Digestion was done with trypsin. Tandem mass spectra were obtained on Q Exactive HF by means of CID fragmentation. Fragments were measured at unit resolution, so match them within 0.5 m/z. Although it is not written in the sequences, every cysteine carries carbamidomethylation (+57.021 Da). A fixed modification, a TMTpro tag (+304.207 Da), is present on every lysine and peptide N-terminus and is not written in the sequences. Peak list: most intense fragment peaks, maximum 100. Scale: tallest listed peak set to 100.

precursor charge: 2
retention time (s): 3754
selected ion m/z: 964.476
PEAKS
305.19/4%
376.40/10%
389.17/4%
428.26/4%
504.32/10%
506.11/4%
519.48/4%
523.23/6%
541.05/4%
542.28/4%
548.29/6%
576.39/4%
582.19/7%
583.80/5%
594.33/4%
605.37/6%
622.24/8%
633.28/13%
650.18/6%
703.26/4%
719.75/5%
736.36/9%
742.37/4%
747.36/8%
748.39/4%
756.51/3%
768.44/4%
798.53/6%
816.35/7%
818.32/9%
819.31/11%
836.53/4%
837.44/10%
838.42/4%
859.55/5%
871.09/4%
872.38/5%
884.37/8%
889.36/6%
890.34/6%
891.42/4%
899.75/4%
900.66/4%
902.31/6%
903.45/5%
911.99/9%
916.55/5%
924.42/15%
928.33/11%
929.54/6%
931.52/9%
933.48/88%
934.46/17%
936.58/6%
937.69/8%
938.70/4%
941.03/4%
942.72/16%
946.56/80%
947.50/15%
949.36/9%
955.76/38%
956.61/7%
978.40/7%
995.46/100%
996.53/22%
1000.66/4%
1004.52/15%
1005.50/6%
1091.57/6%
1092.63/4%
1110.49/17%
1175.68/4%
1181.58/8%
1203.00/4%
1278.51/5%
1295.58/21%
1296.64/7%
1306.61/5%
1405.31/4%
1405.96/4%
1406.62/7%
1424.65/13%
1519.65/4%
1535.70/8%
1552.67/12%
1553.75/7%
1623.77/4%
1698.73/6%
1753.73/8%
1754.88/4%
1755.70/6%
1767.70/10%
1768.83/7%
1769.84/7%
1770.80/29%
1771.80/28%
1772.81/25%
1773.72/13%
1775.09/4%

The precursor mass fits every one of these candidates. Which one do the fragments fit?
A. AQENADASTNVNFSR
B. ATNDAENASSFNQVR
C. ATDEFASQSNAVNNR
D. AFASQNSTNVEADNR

A. The number of matched b and y ions is 23 for A, 6 for B, 4 for C and 8 for D.

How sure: 0.99
Peak annotations:
* 523.23 = y4
* 622.24 = y5
* 736.36 = y6
* 837.44 = y7
* 924.42 = y8
* 995.46 = y9
* 1110.49 = y10
* 1181.58 = y11
* 1295.58 = y12
* 1424.65 = y13
* 1552.67 = y14
* 376.40 = b1
* 504.32 = b2
* 633.28 = b3
* 747.36 = b4
* 818.32 = b5
* 933.48 = b6
* 1004.52 = b7
* 1091.57 = b8
* 1306.61 = b10
* 1519.65 = b12
* 1753.73 = b14
* 819.31 = y7-H2O
* 978.40 = y9-NH3
* 1406.62 = y13-H2O
* 1535.70 = y14-NH3
* 916.55 = b6-NH3
* 955.76 = precursor-H2O^2
* 748.39 = b4 M+1
* 838.42 = y7 M+1
* 934.46 = b6 M+1
* 996.53 = y9 M+1
* 1005.50 = b7 M+1
* 1092.63 = b8 M+1
* 1296.64 = y12 M+1
* 1553.75 = y14 M+1
* 1754.88 = b14 M+1